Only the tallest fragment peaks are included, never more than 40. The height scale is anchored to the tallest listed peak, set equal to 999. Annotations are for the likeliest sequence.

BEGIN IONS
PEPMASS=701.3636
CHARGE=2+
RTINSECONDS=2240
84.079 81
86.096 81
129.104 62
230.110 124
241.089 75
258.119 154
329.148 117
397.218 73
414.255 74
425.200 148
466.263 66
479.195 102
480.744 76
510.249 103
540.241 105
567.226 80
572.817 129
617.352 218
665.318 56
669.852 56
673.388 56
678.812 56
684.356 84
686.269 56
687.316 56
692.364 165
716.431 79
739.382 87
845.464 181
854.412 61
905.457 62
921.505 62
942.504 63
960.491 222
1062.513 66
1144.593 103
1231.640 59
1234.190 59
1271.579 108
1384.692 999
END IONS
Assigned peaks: L/I immonium (86.096) | a2 (230.110) | b3 (329.148) | b4-17 (425.200) | y7(2+) (480.744) | y9(2+) (572.817) | y4 (617.352) | parent-18(2+) (692.364) | y5 (716.431) | y6 (845.464) | y7 (960.491) | y9 (1144.593)
Plausible peptides:
#1 QEAIDEVKRQW (high)
Modified residues: none
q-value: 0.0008
Protein match: Rab GTPase-binding effector protein 1 (RABEP1, Q15276)
Protein positions: 100-110
Species: Homo sapiens
Stretches of unproven order: Q1-E2, K8-W11

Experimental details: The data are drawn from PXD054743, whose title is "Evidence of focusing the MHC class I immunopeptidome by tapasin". Origin (species): Homo sapiens. Recorded for this sample: strain: LCL 721.220; material: B-lymphoblast cell line; genotype: HLA-B*44:05 with tapasin; extract: MHC class I immunoaffinity purified peptides, acid eluted; fraction: 4. Proteolytic digestion was not part of the sample preparation. Spectra from TripleTOF 5600.